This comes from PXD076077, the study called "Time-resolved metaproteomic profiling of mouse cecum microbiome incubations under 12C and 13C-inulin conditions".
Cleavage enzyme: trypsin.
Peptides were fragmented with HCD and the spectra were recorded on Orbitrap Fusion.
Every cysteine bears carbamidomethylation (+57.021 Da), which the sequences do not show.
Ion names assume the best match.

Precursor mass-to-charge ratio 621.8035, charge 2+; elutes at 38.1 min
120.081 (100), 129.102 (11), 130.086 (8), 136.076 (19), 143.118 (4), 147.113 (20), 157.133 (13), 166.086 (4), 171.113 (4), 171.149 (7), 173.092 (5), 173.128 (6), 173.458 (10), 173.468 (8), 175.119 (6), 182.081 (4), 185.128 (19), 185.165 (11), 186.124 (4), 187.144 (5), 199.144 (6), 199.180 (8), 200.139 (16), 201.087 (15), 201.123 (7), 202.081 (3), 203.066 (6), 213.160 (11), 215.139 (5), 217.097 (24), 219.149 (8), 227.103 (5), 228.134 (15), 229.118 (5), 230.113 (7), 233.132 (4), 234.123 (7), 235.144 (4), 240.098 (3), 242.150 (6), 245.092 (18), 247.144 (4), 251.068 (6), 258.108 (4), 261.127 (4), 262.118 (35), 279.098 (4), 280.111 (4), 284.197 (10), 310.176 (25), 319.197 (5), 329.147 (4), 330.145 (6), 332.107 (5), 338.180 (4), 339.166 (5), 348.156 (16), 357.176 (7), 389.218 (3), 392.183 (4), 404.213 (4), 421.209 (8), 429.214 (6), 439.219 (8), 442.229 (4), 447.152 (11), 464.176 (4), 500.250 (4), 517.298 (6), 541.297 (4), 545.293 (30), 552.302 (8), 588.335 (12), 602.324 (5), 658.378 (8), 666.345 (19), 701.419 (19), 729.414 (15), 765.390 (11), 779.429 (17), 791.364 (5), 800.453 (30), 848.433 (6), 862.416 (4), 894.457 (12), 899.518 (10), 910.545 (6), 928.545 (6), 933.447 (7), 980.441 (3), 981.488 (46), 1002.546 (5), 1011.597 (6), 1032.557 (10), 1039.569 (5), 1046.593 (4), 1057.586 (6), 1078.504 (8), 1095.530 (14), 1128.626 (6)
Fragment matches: imm F (120.081); y1-H2O (129.102); y1-NH3 (130.086); imm Y (136.076); y1 (147.113); a2 (234.123); b2-NH3 (245.092); b2 (262.118); y2 (310.176); internal NLE-H2O (339.166); internal NLE (357.176); y3-H2O (421.209); y3 (439.219); b4-NH3 (447.152); b4 (464.176); y4 (552.302); y5 (666.345); y6 (779.429); y7 (894.457); y8 (981.488); y9 (1095.530)
Possible identities:
#1 FNSDINLEYK, 0.99
Formula: C56H83N13O19; Mass error: -0.3 ppm; Bonds covered: 9 of 9; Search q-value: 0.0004; Stretches of unproven order: none